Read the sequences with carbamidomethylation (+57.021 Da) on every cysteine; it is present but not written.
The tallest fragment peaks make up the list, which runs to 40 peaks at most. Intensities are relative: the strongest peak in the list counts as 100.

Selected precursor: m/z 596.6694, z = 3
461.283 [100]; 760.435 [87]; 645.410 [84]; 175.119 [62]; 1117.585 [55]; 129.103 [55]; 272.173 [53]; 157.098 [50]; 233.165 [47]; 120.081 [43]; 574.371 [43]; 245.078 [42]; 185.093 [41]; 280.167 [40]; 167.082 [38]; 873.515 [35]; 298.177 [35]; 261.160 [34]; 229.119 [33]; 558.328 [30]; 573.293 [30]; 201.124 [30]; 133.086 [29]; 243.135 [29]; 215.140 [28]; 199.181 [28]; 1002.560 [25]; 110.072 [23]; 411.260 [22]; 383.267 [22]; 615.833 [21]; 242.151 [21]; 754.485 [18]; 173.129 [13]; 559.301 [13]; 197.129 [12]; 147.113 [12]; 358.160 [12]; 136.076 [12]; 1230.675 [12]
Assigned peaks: y1 +R (175.119); y4 +GTK (461.283); y5 +I (574.371); y6 +A (645.410); y7 +D (760.435); y8 +L (873.515); y9 +E (1002.560); y10 +D (1117.585); y10 2+ (559.301); y11 +I (1230.675); y11 2+ (615.833); b2 +PS (185.093); b3 +I (298.177); b4 +I (411.260); b5 +F (558.328); b2-H2O (167.082); b3-H2O (280.167); a2 (157.098); a4 (383.267); internal SI-CO (173.129); internal SI (201.124); internal EL-CO (215.140); internal ID (229.119); internal IF-CO (233.165); internal AIG (242.151); internal EL (243.135); internal DE (245.078); internal IF (261.160); internal IDE (358.160); imm F (120.081)
Call: PSIIFIDELDAIGTKR
ID confidence: almost certain
Not ruled out: none in contention
Chemical formula: C81H134N20O25 | Calculated mass: 1786.9829 Da | Cleavages seen: 12 of 15 | Source protein: 26S proteasome regulatory subunit 6A (PSMC3, P17980) | Organism: Homo sapiens | Precursor neutral mass: 1786.986 Da

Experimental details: The sample originates from Homo sapiens. Acquired with HCD fragmentation.